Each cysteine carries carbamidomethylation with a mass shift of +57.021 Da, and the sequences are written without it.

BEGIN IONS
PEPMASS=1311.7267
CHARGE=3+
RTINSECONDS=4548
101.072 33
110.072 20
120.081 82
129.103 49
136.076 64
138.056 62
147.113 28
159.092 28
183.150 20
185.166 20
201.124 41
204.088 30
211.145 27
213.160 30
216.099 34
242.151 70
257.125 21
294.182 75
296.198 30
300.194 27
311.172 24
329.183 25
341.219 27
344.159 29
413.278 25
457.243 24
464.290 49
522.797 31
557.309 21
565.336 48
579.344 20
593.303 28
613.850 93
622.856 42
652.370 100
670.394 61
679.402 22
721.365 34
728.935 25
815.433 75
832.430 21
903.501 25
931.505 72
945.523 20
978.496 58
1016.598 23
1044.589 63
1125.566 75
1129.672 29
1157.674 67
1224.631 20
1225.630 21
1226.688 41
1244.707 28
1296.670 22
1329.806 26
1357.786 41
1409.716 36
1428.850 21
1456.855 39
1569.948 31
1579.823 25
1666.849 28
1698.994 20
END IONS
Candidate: VSSYRQPIIISIVLQLSQQLSGINAVFYYSTGIFK
Certainty: 0.99
Modified residues: none | Error: +3.3 ppm | Intensity explained: 86% | Cleavages seen: 21 of 34 | Precursor neutral mass: 3932.158 Da
Identified fragments: immonium Q at 101.072; immonium F at 120.081; y1-H2O at 129.103; immonium Y at 136.076; y1 at 147.113; internal-PI-CO at 183.150; internal-IV-CO at 185.166; internal-IS at 201.124; internal-PI at 211.145; internal-IV at 213.160; internal-SQ at 216.099; internal-LQ at 242.151; internal-QQ at 257.125; y2 at 294.182; internal-SIV at 300.194; internal-QLS-H2O at 311.172; internal-QLS at 329.183; internal-VLQ at 341.219; internal-SQQ at 344.159; internal-ISIV at 413.278; internal-QLSQ at 457.243; y4 at 464.290; b9^2 at 522.797; y5 at 565.336; b10^2 at 579.344; b5 at 593.303; b11-H2O^2 at 613.850; b11^2 at 622.856; y6 at 652.370; b12-H2O^2 at 670.394; b12^2 at 679.402; b6 at 721.365; b13^2 at 728.935; y7 at 815.433; b8 at 931.505; y8 at 978.496; a9 at 1016.598; b9 at 1044.589; y9 at 1125.566; a10 at 1129.672; b10 at 1157.674; y10 at 1224.631; y10 13C at 1225.630; b11-H2O at 1226.688; b11 at 1244.707; b12 at 1357.786; y12 at 1409.716; b13 at 1456.855; b14 at 1569.948; y14 at 1579.823; y15 at 1666.849

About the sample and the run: The sample material stems from Homo sapiens. Recorded for this sample: material: ejaculated spermatozoa. Enzymatic digestion was performed using trypsin. These are HCD spectra.